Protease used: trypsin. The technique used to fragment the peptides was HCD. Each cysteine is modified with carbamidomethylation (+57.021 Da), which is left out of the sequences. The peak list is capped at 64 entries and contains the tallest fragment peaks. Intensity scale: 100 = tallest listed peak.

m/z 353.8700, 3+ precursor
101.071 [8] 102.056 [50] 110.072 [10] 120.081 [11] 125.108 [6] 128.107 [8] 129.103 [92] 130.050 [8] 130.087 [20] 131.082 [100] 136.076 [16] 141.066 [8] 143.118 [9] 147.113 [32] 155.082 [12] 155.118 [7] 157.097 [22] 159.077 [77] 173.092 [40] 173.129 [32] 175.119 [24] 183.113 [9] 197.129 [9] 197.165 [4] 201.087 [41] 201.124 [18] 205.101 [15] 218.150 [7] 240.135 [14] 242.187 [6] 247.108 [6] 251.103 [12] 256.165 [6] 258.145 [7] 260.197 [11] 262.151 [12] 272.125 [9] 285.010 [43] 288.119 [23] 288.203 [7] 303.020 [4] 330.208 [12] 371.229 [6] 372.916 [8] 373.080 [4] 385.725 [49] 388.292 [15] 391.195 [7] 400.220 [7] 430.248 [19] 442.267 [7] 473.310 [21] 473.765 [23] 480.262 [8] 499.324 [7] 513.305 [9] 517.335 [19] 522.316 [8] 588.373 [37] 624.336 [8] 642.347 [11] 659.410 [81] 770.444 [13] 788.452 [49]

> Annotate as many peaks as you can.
{"147.113": "y1", "260.197": "y2", "388.292": "y3", "517.335": "y4", "588.373": "y5", "659.410": "y6", "330.208": "y6^2", "788.452": "y7", "430.248": "y8^2", "473.765": "y9^2", "201.124": "b2", "129.103": "y1-H2O", "130.087": "y1-NH3", "242.187": "y2-H2O", "499.324": "y4-H2O", "770.444": "y7-H2O", "385.725": "y7-H2O^2", "183.113": "b2-H2O", "173.129": "a2", "272.125": "AEA internal", "288.119": "SAE internal", "371.229": "EKL internal", "400.220": "AAEK internal", "442.267": "AEKL internal", "102.056": "imm(E)"}

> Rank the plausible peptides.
{"LSAEAAEKLK": "strong, 90%"}

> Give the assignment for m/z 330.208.
At m/z 330.208 the ion is y6^2, which denotes the last 6 residues (AAEKLK), charge 2+.

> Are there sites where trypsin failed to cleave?
The enzyme failed to cut after K8, giving a count of 1.

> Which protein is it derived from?
DNA replication licensing factor MCM5 (MCM5, P33992), residues 574 to 583.

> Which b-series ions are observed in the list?
b2.